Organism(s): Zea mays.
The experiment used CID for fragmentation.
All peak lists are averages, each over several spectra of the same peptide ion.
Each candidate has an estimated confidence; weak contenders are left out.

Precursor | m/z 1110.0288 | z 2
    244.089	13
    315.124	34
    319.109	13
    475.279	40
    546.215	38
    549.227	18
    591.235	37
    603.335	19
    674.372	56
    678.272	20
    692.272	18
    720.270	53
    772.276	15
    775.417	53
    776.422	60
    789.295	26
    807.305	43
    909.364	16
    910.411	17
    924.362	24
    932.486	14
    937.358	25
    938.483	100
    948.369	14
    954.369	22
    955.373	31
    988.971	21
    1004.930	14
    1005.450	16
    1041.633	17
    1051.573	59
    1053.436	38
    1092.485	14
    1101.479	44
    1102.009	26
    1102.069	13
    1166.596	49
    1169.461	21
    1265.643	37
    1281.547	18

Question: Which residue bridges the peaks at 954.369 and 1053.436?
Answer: Gap 99.067: valine (V), residue mass 99.068.

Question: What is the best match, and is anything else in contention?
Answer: DQAFEESFVDIYTAQSLQK - 99%

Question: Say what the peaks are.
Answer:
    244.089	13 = b2
    315.124	34 = b3
    319.109	13 = none
    475.279	40 = y4
    546.215	38 = none
    549.227	18 = none
    591.235	37 = b5
    603.335	19 = y5
    674.372	56 = y6
    678.272	20 = none
    692.272	18 = a6
    720.270	53 = b6
    772.276	15 = none
    775.417	53 = y7
    776.422	60 = none
    789.295	26 = b7-H2O
    807.305	43 = b7
    909.364	16 = none
    910.411	17 = none
    924.362	24 = none
    932.486	14 = none
    937.358	25 = none
    938.483	100 = y8
    948.369	14 = none
    954.369	22 = b8
    955.373	31 = none
    988.971	21 = none
    1004.930	14 = none
    1005.450	16 = none
    1041.633	17 = none
    1051.573	59 = y9
    1053.436	38 = b9
    1092.485	14 = none
    1101.479	44 = parent-NH3++
    1102.009	26 = none
    1102.069	13 = none
    1166.596	49 = y10
    1169.461	21 = none
    1265.643	37 = y11
    1281.547	18 = b11

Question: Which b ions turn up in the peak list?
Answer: b2, b3, b5, b6, b7, b8, b9 and b11.